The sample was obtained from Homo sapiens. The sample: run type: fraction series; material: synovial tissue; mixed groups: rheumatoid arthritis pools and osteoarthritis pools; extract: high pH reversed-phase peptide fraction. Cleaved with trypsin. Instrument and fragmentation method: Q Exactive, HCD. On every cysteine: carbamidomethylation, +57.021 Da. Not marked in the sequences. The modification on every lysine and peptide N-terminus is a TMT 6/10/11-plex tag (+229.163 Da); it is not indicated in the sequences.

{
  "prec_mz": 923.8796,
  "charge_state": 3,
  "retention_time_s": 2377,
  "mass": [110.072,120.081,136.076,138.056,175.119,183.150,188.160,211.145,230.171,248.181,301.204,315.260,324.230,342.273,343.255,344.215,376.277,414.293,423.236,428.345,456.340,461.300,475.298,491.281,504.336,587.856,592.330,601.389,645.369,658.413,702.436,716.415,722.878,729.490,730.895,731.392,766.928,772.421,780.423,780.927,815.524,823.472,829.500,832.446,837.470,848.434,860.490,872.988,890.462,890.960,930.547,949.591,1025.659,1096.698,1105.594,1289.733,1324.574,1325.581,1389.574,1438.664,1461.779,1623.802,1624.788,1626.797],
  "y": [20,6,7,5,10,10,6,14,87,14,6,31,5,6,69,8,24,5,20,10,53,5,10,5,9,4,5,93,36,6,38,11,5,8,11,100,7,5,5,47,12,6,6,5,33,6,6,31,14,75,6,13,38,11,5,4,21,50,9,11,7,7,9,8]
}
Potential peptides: {"NFTKPQDGDVIAPLITPQK": "99%"}
Theoretical neutral mass: 2768.6045 Da
Mass error: +4.5 ppm
Explained intensity: 54%
Cleavages seen: 15 of 18
Protein: Deoxynucleoside triphosphate triphosphohydrolase SAMHD1 (SAMHD1, Q9Y3Z3)
Measured neutral mass: 2768.617 Da
Peak identities: imm(F) (120.08), int PL-CO (183.15), int PL (211.15), whole tag (230.17), int PLI (324.23), b1 (344.22), y1 (376.28), b4^2 (475.30), b2 (491.28), y2 (504.34), b6^2 (587.86), b3 (592.33), y3 (601.39), b7^2 (645.37), y4 (702.44), b9-NH3^2 (722.88), b9^2 (731.39), b10-NH3^2 (772.42), b10^2 (780.93), y5 (815.52), b11^2 (837.47), b12^2 (872.99), b4 (949.59), y7 (1025.66), y8 (1096.70), b7 (1289.73), b9 (1461.78)